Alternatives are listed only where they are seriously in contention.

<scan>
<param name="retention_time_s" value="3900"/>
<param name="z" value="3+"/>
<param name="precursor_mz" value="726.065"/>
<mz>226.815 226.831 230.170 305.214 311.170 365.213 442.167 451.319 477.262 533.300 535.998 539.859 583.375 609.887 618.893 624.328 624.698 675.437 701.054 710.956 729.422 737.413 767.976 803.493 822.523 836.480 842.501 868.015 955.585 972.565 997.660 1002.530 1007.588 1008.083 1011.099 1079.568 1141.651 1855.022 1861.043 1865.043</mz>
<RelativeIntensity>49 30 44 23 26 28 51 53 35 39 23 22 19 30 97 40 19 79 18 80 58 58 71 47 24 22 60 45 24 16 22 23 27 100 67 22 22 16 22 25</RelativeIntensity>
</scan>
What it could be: {"[TMTpro]-K[TMTpro]VLESAIANAEHNDG": "confident"}
Share of listed intensity explained: 36%
Backbone bonds with an ion: 8 of 14
Precursor neutral mass: 2175.173 Da
Order taken from the database: K1-E4, H12-G15
Fragment ions:
442.167  y4
539.859  b4^2+
583.375  b5^2+
618.893  b6^2+
675.437  b7^2+
710.956  b8^2+
767.976  b9^2+
803.493  b10^2+
868.015  b11^2+
609.887  b6-18^2+
305.214  intact tag

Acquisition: The proteins were cleaved with trypsin. Acquisition was done on Orbitrap Fusion Lumos.